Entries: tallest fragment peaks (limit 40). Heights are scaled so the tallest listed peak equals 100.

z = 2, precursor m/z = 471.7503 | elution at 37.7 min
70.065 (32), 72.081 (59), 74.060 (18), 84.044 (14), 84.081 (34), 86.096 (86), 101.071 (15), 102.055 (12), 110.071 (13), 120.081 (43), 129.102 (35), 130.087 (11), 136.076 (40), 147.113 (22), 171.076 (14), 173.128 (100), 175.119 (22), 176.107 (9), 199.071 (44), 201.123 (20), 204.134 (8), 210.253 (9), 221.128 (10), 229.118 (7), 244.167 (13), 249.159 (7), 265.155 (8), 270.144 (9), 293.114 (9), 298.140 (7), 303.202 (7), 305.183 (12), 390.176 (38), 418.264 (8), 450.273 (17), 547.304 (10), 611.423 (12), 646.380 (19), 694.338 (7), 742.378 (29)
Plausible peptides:
1) TVYEFGVK (prob. 0.60)
Neutral mass: 941.486 Da
Ion assignments: 72.081: Imm-V, 74.060: a1, 84.044: Imm-E-H2O, 84.081: Imm-K-NH3, 102.055: Imm-E, 120.081: Imm-F, 129.102: y1-H2O, 130.087: y1-NH3, 136.076: Imm-Y, 147.113: y1, 173.128: a2, 201.123: b2, 293.114: internal-YE, 303.202: y3, 450.273: y4, 742.378: y6

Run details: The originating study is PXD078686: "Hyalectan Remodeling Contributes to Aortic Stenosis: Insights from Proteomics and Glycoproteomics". Sampled organism(s): Homo sapiens. Experimental condition: material: aortic valve leaflet; extract: 4 M guanidine hydrochloride extract (core matrisome), deglycosylated. The proteins had been digested by trypsin. Fragmentation was carried out by HCD, with Q Exactive HF as the instrument.